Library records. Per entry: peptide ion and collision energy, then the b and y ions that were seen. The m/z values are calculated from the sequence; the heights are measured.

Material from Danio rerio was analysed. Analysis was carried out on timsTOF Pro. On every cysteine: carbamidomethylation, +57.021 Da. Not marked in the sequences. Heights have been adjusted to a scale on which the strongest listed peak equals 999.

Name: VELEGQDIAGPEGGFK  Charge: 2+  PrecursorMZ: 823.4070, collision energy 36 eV
229.118 : 351 (b2)
342.202 : 659 (b3)
351.203 : 340 (y3)
408.224 : 319 (y4)
471.245 : 850 (b4)
528.266 : 138 (b5)
537.267 : 468 (y5)
634.320 : 351 (y6)
656.325 : 96 (b6)
691.341 : 999 (y7)
762.378 : 924 (y8)
771.352 : 244 (b7)
875.462 : 553 (y9)
884.436 : 106 (b8)
955.473 : 159 (b9)
990.489 : 468 (y10)
1012.495 : 223 (b10)
1118.548 : 521 (y11)
1175.569 : 96 (y12)
1238.590 : 244 (b12)
1304.612 : 255 (y13)

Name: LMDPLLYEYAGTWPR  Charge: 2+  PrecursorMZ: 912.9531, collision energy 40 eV
245.132 : 253 (b2)
272.172 : 250 (y2)
360.159 : 424 (b3)
457.212 : 513 (b4)
458.251 : 185 (y3)
559.299 : 192 (y4)
570.296 : 999 (b5)
616.320 : 387 (y5)
683.380 : 287 (b6)
687.357 : 407 (y6)
846.443 : 291 (b7)
850.421 : 831 (y7)
975.486 : 34 (b8)
979.463 : 113 (y8)
1138.549 : 34 (b9)
1142.526 : 154 (y9)
1209.586 : 31 (b10)
1255.611 : 99 (y10)
1368.695 : 31 (y11)
1465.747 : 82 (y12)

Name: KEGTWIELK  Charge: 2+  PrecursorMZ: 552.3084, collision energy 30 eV
258.145 : 294 (b2)
260.197 : 588 (y2)
315.166 : 661 (b3)
389.239 : 800 (y3)
416.214 : 360 (b4)
502.324 : 999 (y4)
602.293 : 816 (b5)
688.403 : 345 (y5)
715.377 : 287 (b6)
789.451 : 66 (y6)
844.420 : 360 (b7)
846.472 : 999 (y7)
957.504 : 382 (b8)
975.515 : 448 (y8)

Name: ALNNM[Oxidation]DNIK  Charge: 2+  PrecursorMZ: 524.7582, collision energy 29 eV
260.197 : 280 (y2)
299.171 : 166 (b3)
374.240 : 552 (y3)
413.214 : 166 (b4)
489.267 : 719 (y4)
560.250 : 96 (b5)
636.302 : 762 (y5)
675.277 : 482 (b6)
750.345 : 666 (y6)
789.320 : 114 (b7)
864.388 : 999 (y7)
902.404 : 272 (b8)
977.472 : 105 (y8)

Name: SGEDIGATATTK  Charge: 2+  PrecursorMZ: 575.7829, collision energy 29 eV
274.103 : 513 (b3)
389.130 : 447 (b4)
420.245 : 289 (y4)
502.214 : 762 (b5)
521.293 : 500 (y5)
559.236 : 145 (b6)
592.330 : 421 (y6)
630.273 : 210 (b7)
649.352 : 670 (y7)
731.321 : 447 (b8)
762.436 : 131 (y8)
877.463 : 999 (y9)

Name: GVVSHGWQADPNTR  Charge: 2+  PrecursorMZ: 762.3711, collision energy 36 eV
343.198 : 53 (b4)
390.210 : 135 (y3)
480.257 : 112 (b5)
487.262 : 999 (y4)
537.278 : 129 (b6)
602.289 : 217 (y5)
673.326 : 247 (y6)
723.357 : 223 (b7)
801.385 : 259 (y7)
851.416 : 176 (b8)
922.453 : 276 (b9)
987.464 : 282 (y8)
1037.480 : 223 (b10)
1044.486 : 212 (y9)
1181.545 : 153 (y10)

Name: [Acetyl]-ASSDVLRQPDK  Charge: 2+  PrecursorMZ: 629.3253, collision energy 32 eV
262.140 : 213 (y2)
288.119 : 57 (b3)
359.193 : 999 (y3)
403.146 : 275 (b4)
487.251 : 180 (y4)
502.214 : 118 (b5)
615.298 : 180 (b6)
643.352 : 213 (y5)
756.436 : 180 (y6)
771.400 : 128 (b7)
855.505 : 256 (y7)
899.458 : 114 (b8)
970.532 : 260 (y8)
1057.564 : 128 (y9)
1111.538 : 90 (b10)
1144.596 : 90 (y10)

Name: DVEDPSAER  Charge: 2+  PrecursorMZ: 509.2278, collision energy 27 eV
215.103 : 19 (b2)
304.162 : 19 (y2)
344.145 : 30 (b3)
375.199 : 9 (y3)
459.172 : 17 (b4)
462.231 : 87 (y4)
556.225 : 6 (b5)
559.283 : 999 (y5)
643.257 : 7 (b6)
674.310 : 144 (y6)
803.353 : 400 (y7)
902.421 : 9 (y8)

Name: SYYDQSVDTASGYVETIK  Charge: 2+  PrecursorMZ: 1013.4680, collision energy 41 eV
251.103 : 463 (b2)
260.197 : 273 (y2)
361.245 : 789 (y3)
414.166 : 648 (b3)
490.287 : 999 (y4)
529.193 : 668 (b4)
589.356 : 794 (y5)
657.251 : 385 (b5)
744.284 : 750 (b6)
752.419 : 273 (y6)
809.440 : 901 (y7)
843.352 : 443 (b7)
896.472 : 546 (y8)
958.379 : 175 (b8)
967.509 : 210 (y9)
1059.427 : 375 (b9)
1068.557 : 458 (y10)
1130.464 : 327 (b10)
1183.584 : 195 (y11)
1217.496 : 302 (b11)
1282.652 : 346 (y12)
1369.685 : 117 (y13)
1437.580 : 107 (b13)
1497.743 : 185 (y14)